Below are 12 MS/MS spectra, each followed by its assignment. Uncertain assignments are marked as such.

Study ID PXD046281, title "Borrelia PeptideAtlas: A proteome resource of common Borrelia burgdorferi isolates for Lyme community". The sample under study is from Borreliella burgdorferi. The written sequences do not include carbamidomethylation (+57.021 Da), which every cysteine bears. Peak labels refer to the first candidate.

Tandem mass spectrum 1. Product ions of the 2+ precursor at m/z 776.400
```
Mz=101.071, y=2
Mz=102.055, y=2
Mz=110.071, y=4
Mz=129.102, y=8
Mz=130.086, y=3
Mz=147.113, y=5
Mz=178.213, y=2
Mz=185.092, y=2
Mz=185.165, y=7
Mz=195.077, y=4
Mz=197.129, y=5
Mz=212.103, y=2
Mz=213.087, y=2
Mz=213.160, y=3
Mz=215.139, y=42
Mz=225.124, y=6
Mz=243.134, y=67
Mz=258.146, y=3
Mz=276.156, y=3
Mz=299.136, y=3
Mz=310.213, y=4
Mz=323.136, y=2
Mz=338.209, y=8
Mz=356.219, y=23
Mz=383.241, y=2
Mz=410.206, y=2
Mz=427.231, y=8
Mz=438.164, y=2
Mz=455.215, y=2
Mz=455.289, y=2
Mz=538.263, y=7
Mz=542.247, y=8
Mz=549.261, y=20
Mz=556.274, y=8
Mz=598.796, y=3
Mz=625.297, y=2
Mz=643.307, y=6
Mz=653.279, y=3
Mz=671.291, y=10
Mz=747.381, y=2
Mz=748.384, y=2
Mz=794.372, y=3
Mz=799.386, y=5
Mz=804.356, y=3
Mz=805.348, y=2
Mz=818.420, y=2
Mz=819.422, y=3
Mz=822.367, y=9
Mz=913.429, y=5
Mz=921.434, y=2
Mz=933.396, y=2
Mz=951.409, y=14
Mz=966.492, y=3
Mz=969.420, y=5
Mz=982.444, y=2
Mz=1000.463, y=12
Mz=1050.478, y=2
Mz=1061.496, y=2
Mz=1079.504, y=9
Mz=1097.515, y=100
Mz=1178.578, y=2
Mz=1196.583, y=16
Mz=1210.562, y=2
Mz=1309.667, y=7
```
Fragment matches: -
Rank 1: unidentified

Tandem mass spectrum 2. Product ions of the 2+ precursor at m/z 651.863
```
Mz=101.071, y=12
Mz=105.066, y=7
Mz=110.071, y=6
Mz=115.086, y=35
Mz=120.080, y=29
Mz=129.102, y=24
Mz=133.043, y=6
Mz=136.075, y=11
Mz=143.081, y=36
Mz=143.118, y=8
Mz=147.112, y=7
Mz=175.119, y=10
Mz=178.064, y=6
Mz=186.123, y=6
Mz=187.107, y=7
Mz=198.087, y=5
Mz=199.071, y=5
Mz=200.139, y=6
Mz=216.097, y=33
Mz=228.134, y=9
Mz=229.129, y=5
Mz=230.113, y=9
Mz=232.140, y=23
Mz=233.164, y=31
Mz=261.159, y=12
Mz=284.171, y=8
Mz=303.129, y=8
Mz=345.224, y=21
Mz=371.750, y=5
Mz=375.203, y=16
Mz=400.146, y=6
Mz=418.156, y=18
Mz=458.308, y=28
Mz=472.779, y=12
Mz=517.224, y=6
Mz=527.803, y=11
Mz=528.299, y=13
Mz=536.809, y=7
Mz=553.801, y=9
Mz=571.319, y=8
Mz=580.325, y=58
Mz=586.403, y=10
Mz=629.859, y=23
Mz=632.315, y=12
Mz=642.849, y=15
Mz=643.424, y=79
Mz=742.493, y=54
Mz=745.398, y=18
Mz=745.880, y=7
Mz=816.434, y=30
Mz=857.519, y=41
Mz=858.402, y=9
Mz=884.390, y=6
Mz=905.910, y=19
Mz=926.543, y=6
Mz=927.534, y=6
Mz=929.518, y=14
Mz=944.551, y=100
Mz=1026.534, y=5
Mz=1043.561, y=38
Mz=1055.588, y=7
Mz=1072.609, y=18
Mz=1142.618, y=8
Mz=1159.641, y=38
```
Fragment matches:
944.551: y9
643.424: y6
580.325: y11^2
742.493: y7
857.519: y8
1159.641: y11
216.097: int SQ
458.308: y4
232.140: y2
345.224: y3
1072.609: y10
418.156: int SQSD
528.299: y10-17^2
101.071: Q immonium
472.779: y9^2
527.803: y10-18^2
175.119: y1
586.403: y5
571.319: y11-18^2
1142.618: y11-17
303.129: int SQS
1055.588: y10-17
536.809: y10^2
927.534: y9-18+i
926.543: y9-18
186.123: int GK
198.087: int SQ-18
371.750: y7^2
Rank 1: [Acetyl]-VSQSDVGKIIGR isolated at M+2 (prob. 0.90)
Mods: acetylation on the N-terminus; Bond coverage: 11 of 11

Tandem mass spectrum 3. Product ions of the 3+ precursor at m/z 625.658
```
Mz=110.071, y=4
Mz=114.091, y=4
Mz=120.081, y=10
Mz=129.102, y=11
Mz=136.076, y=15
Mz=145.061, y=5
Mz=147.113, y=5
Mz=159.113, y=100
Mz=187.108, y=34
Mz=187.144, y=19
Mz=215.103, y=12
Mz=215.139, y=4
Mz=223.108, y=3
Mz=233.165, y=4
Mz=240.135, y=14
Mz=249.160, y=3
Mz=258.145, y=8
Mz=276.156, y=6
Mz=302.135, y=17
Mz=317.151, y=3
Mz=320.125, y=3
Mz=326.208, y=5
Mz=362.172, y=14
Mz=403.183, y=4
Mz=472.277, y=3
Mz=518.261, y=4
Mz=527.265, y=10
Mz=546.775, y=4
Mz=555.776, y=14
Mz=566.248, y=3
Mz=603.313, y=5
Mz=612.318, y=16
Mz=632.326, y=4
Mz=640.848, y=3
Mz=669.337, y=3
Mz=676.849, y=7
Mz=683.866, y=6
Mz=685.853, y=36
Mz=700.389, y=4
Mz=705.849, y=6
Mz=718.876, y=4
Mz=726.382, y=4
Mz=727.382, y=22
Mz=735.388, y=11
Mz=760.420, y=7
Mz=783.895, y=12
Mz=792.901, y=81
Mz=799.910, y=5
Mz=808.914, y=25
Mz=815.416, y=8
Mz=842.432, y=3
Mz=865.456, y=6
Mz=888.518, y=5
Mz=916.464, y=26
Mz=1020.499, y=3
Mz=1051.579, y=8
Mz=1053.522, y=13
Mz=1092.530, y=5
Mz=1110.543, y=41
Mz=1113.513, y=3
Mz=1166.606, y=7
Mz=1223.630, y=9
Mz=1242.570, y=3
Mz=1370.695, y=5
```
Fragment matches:
685.853: b11^2
808.914: y13^2
727.382: y12^2
612.318: b10-18^2
136.076: Y immonium
129.102: y1-18
1223.630: b10-18
258.145: y2-18
1051.579: y8
760.420: y6
1166.606: y9
865.456: y14^2
276.156: y2
683.866: y11^2
888.518: y7
147.113: y1
799.910: y13-18^2
1370.695: b11
632.326: y5
403.183: int SSLD
Rank 1: [Acetyl]-TLYSSLDYKKENIEK isolated at M+2 (prob. 0.99)
Mods: acetylation on the N-terminus; Bond coverage: 12 of 14

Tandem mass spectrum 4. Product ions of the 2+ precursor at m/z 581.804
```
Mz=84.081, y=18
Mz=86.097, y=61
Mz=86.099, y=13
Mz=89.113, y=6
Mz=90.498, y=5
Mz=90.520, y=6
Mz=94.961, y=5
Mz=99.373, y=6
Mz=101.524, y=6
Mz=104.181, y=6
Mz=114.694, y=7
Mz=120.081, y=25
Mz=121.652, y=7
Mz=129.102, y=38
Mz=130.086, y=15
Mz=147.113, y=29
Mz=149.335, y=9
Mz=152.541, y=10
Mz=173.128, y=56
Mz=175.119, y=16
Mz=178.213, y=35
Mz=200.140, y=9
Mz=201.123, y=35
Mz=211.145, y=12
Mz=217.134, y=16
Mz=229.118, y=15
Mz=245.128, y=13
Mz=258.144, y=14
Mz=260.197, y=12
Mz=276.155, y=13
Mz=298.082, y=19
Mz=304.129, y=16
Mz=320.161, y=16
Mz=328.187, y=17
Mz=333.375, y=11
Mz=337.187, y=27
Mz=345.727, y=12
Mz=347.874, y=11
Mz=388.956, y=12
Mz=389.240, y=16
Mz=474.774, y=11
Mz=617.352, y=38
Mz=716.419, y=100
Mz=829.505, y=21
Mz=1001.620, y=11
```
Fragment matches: -
Rank 1: unassigned

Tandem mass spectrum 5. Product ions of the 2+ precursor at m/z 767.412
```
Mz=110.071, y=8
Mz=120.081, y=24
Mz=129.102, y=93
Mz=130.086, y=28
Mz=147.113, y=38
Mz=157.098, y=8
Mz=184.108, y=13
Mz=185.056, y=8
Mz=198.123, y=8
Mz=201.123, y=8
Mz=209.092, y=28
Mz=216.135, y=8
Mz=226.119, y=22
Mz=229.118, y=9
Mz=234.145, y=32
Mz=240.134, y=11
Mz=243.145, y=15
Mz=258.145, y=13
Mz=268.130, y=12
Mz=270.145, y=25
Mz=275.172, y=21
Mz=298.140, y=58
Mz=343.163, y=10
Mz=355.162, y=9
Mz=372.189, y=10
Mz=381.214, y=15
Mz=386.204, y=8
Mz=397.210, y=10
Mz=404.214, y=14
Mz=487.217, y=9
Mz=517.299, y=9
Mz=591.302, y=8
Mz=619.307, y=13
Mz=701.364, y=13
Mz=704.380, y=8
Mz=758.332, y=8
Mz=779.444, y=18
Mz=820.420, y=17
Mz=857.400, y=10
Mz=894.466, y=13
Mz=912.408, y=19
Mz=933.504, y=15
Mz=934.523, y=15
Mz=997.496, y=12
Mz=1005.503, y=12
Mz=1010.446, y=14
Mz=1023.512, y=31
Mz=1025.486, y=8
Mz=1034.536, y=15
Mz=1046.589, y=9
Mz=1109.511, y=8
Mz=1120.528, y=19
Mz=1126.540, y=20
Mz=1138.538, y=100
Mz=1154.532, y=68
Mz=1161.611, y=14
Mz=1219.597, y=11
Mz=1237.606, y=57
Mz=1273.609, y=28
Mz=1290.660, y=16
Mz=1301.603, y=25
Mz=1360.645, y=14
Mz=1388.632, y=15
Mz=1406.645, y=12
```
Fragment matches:
129.102: y1-18
147.113: y1
130.086: y1-17
226.119: b2-17
275.172: y3
820.420: y7
1290.660: y11
933.504: y8
243.145: b2
934.523: y8+i
404.214: y4
1161.611: y10
258.145: y3-17
701.364: y6-18
372.189: b3
517.299: y5
1046.589: y9
355.162: b3-17
487.217: b4
201.123: y2-17
386.204: y4-18
Rank 1: NKEDILTW[Oxidation]LEGAK isolated at M+1 (prob. 0.90)
Mods: oxidation on W8; Bond coverage: 9 of 12

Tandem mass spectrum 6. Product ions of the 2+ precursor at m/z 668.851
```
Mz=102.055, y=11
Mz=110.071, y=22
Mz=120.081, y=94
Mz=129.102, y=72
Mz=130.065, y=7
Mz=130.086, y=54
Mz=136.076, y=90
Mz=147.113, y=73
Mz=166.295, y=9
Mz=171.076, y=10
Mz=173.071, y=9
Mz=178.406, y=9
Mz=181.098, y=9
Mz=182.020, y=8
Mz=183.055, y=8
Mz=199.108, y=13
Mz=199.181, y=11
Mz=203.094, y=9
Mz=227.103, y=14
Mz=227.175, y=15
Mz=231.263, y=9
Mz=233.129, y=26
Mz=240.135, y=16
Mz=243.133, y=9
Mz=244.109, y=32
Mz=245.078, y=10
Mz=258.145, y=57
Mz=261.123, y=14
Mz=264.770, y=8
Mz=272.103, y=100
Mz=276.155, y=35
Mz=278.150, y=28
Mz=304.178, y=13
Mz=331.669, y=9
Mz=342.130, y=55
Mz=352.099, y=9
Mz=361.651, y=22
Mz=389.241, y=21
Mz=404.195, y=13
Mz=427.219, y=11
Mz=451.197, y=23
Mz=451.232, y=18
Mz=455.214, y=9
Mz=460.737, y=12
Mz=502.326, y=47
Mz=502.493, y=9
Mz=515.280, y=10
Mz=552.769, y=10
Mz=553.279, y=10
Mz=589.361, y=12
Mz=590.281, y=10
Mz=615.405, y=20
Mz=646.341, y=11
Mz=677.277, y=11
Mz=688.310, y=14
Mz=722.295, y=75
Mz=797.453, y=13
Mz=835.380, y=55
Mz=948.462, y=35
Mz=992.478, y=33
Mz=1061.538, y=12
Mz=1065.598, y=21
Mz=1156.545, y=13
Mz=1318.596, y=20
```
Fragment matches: -
Rank 1: no confident match

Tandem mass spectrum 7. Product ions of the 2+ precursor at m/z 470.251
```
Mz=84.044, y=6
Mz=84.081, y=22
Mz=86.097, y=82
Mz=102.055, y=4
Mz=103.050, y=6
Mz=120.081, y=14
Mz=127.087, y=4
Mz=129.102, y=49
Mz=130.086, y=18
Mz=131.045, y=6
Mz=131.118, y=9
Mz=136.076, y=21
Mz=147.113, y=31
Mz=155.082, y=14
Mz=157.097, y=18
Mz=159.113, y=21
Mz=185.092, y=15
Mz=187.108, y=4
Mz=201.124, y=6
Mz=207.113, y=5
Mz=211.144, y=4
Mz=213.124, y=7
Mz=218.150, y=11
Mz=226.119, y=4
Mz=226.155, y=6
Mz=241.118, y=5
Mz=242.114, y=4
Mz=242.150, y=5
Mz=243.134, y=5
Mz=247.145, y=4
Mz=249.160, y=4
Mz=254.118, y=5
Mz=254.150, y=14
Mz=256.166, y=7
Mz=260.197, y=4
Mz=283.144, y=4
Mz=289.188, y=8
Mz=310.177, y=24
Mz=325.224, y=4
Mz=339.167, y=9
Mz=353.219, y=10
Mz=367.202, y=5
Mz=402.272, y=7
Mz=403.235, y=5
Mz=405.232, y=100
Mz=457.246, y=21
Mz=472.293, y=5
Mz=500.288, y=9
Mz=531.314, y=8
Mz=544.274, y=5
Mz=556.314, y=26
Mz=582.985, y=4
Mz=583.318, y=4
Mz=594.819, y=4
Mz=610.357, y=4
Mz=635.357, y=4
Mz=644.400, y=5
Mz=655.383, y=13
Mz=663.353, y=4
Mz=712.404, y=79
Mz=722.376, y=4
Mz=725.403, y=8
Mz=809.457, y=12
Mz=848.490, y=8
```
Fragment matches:
405.232: y7^2
712.404: y6
129.102: y1-18
147.113: y1
556.314: y4
310.177: y2
84.081: K-17 immonium
457.246: y3
136.076: Y immonium
157.097: int GV
130.086: y1-17
155.082: int PG
120.081: F immonium
254.150: int PGV
655.383: y5
809.457: y7
353.219: int PGVV
500.288: int PGVVF
256.166: int GVV
403.235: int GVVF
102.055: a1
247.145: int VF
663.353: int PGVVFY
127.087: int PG-28
Rank 1: [Acetyl]-SPGVVFYK isolated at M+1 (prob. 0.90)
Mods: acetylation on the N-terminus; Bond coverage: 7 of 7

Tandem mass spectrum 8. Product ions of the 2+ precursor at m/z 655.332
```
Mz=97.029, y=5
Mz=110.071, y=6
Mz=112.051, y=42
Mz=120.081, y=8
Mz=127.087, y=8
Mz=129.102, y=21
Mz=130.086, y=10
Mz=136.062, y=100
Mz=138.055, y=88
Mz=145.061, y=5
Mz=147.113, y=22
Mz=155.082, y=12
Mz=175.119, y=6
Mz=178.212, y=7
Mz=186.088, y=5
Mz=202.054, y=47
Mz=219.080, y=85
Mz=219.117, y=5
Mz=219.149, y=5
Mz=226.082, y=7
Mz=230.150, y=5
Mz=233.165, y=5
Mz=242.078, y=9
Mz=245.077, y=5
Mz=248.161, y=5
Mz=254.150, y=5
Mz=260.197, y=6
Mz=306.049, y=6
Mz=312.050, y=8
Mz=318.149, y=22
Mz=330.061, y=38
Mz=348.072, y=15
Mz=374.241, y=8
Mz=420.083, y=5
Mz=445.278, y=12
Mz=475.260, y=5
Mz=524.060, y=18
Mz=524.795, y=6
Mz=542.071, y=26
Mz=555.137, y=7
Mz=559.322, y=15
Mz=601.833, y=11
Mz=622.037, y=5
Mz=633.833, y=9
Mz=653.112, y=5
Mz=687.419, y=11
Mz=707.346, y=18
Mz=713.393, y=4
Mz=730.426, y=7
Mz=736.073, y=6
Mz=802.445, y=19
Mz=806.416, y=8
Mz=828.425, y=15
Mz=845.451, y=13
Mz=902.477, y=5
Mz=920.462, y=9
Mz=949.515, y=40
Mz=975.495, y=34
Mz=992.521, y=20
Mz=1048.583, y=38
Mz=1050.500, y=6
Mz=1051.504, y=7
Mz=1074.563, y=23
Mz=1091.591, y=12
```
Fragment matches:
949.515: y8
1048.583: y9
147.113: y1
129.102: y1-18
802.445: y7
559.322: y5
445.278: y4
687.419: y6
130.086: y1-17
120.081: F immonium
374.241: y3
260.197: y2
524.795: y9^2
475.260: y8^2
Rank 1: [Acetyl]-AM[Oxidation]VFDKNANIK isolated at M+1 (prob. 0.90)
Mods: acetylation on the N-terminus and oxidation on M2; Bond coverage: 9 of 10

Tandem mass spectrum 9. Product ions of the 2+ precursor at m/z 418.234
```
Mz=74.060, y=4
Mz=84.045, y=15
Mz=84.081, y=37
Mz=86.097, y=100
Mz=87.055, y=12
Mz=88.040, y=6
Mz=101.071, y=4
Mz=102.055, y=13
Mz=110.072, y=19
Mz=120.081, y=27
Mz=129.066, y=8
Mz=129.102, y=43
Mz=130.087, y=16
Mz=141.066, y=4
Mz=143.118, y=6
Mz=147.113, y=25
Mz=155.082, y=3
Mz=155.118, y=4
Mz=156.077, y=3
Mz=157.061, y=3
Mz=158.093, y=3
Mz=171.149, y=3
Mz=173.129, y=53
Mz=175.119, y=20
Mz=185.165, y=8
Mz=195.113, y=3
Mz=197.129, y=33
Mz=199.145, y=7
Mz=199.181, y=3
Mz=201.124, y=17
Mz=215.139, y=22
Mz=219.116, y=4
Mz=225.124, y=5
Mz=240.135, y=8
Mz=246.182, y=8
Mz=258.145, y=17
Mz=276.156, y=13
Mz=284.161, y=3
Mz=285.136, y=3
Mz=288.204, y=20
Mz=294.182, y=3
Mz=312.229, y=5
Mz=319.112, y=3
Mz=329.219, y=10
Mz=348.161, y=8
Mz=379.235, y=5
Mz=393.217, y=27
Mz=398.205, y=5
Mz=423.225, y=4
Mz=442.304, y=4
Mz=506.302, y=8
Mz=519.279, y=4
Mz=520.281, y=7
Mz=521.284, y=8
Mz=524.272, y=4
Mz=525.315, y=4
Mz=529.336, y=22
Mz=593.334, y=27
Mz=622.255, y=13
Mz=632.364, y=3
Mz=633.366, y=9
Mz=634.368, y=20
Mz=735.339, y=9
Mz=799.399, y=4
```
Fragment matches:
86.097: L/I immonium
129.102: y1-18
84.081: K-17 immonium
593.334: y5
393.217: y3
147.113: y1
529.336: y5-64
215.139: a2
130.087: y1-17
84.045: E-18 immonium
102.055: a1
329.219: y3-64
246.182: y2
348.161: int SIM[Oxidation]
506.302: y4
225.124: b2-18
442.304: y4-64
Rank 1: ELSIM[Oxidation]VK (prob. 0.99)
Mods: oxidation on M5; Bond coverage: 5 of 6

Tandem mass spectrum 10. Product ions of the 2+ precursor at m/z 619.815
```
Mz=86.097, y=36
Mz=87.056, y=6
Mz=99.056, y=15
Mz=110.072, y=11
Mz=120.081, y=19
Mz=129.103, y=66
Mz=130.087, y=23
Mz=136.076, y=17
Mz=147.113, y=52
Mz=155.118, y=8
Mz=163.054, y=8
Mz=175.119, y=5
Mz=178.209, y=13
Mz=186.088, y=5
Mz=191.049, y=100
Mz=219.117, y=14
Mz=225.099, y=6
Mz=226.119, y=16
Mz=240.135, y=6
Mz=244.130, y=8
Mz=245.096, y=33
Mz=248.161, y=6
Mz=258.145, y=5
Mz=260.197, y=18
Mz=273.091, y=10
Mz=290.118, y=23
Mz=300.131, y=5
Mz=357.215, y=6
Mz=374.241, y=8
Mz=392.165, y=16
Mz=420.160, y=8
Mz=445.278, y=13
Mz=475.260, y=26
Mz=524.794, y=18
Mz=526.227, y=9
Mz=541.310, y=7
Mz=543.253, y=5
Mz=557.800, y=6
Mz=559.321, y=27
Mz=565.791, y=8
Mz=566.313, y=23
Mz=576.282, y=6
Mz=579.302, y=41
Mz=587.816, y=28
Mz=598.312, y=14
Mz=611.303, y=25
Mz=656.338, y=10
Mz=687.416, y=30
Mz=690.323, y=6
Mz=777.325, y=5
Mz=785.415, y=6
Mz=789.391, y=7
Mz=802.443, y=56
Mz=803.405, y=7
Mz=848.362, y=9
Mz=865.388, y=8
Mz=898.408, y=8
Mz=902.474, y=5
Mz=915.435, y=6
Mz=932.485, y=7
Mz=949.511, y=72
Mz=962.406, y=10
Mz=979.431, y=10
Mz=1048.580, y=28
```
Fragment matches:
949.511: y8
129.103: y1-18
802.443: y7
147.113: y1
86.097: L/I immonium
687.416: y6
1048.580: y9
559.321: y5
475.260: y8^2
130.087: y1-17
120.081: F immonium
524.794: y9^2
260.197: y2
445.278: y4
374.241: y3
932.485: y8-17
785.415: y7-17
357.215: y3-17
87.056: N immonium
300.131: int NAN
Rank 1: [Acetyl]-M[Oxidation]VFDKNANIK isolated at M+1 (prob. 0.99)
Mods: acetylation on the N-terminus and oxidation on M1; Bond coverage: 9 of 9

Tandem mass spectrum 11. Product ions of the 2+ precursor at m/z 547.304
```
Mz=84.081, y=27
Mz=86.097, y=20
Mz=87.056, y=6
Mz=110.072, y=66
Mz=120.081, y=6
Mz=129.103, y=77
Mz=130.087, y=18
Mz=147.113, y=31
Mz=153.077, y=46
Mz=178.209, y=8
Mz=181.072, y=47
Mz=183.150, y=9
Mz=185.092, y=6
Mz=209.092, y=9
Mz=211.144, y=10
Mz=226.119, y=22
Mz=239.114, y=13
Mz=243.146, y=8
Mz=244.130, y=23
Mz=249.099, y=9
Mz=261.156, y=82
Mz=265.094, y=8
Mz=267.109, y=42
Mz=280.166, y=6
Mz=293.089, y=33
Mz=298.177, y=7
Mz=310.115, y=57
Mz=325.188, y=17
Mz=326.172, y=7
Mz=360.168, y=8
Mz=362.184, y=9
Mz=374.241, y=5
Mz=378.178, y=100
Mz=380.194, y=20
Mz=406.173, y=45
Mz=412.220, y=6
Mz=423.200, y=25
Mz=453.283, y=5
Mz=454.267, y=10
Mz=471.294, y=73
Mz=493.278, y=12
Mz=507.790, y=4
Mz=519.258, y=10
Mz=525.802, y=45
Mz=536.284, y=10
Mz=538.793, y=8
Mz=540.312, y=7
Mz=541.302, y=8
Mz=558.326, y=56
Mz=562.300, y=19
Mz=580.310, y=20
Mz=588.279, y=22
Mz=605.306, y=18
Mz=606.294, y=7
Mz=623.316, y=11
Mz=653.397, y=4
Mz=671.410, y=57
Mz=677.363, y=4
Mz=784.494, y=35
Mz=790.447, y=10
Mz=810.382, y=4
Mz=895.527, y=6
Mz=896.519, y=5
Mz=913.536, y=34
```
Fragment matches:
261.156: y2
129.103: y1-18
471.294: y4
110.072: H immonium
671.410: y6
558.326: y5
784.494: y7
913.536: y8
147.113: y1
84.081: K-17 immonium
244.130: y2-17
86.097: L/I immonium
130.087: y1-17
325.188: int PIN
454.267: y4-17
541.302: y5-17
243.146: y2-18
540.312: y5-18
298.177: int ISP
87.056: N immonium
895.527: y8-18
412.220: int SPIN
280.166: int ISP-18
374.241: y3
453.283: y4-18
896.519: y8-17
653.397: y6-18
Rank 1: [Acetyl]-HEIISPINK isolated at M+1 (prob. 0.90)
Mods: acetylation on the N-terminus; Bond coverage: 8 of 8

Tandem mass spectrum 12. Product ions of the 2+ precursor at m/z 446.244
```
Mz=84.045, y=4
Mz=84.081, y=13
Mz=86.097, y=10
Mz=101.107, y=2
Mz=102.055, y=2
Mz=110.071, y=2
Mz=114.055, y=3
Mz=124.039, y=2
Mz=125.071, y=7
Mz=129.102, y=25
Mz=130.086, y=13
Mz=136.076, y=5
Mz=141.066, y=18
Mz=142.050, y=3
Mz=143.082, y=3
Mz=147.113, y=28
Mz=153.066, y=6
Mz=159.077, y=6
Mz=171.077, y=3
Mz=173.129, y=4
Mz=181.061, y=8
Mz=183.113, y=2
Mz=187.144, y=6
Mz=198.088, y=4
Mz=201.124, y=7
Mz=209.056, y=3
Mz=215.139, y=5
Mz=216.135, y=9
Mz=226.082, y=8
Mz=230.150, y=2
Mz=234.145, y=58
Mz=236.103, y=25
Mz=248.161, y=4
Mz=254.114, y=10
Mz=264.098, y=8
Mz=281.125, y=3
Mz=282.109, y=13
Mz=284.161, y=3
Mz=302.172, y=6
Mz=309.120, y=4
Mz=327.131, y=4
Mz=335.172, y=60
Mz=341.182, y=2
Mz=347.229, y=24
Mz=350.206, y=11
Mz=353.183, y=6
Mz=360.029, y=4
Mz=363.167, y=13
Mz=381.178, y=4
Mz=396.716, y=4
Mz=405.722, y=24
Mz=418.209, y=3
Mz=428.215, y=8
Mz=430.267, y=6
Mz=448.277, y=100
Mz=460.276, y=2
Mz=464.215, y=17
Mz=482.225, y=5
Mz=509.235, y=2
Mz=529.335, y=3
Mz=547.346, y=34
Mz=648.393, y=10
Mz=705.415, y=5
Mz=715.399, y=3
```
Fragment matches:
448.277: y4
234.145: y2
147.113: y1
129.102: y1-18
347.229: y3
84.081: K-17 immonium
130.086: y1-17
86.097: L/I immonium
216.135: y2-18
430.267: y4-18
302.172: int TIS
84.045: E-18 immonium
284.161: int TIS-18
230.150: a2
102.055: E immonium
101.107: a1
Rank 1: KEAN[Deamidated]TISK (prob. 0.99)
Mods: deamidation on N4; Bond coverage: 4 of 7